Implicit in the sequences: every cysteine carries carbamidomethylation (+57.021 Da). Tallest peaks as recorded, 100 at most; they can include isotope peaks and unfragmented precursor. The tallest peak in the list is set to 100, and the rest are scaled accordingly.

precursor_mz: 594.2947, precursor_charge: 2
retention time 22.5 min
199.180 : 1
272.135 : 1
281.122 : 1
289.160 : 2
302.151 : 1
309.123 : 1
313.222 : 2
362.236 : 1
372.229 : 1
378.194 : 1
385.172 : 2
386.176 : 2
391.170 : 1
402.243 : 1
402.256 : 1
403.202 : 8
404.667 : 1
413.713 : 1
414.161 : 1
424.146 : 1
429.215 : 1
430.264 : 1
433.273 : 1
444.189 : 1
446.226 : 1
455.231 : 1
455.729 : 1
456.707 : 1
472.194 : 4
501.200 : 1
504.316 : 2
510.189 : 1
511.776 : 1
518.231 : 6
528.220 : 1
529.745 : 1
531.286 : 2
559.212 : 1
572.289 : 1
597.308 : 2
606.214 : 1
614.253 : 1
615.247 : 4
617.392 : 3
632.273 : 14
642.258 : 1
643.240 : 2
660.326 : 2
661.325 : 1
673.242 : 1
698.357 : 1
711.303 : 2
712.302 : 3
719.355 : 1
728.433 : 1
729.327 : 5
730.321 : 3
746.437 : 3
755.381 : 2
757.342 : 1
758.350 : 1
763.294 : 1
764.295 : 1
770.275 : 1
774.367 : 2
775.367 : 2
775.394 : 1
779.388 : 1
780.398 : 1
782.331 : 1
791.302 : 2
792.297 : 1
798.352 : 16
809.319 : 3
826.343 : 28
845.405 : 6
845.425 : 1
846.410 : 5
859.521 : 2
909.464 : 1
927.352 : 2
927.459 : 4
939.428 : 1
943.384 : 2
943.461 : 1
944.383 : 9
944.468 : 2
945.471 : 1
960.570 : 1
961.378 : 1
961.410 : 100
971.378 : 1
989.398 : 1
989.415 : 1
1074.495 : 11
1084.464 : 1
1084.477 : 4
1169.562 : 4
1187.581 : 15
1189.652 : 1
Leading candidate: LIYS[Dehydrated]PNDNNR
Conf.: probable
Competing matches: nothing close
Modifications: dehydration on S4
Molecular formula: C51H78N16O17
Calculated monoisotopic mass: 1186.5731 Da
Error: +1.5 ppm
Bonds covered: 8 of 9
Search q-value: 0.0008
Species: Caulobacter vibrioides
Measured neutral mass: 1186.575 Da
Residues the ladder does not order: N9-R10
Annotated peaks: 199.180 (a2), 272.135 (y2-NH3), 281.122 (internal S[Dehydrated]PN), 289.160 (y2), 372.229 (b3-H2O), 403.202 (y3), 444.189 (internal YS[Dehydrated]PN), 501.200 (y4-NH3), 518.231 (y4), 615.247 (y5-NH3), 632.273 (y5), 712.302 (y6-NH3), 729.327 (y6), 798.352 (y7), 944.383 (y8-NH3), 961.410 (y8), 1074.495 (y9), 1187.581 (p)

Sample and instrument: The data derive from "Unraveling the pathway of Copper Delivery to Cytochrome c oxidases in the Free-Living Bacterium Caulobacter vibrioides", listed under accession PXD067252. Organism: Caulobacter vibrioides NA1000. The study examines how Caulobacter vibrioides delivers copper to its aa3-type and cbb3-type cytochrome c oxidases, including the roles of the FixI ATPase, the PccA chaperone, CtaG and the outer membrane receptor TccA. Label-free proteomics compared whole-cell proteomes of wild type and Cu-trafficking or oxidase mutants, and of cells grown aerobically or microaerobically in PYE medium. Sample conditions: strain: NA1000; material: whole cells. Cleavage enzyme: trypsin. Acquired on timsTOF Pro.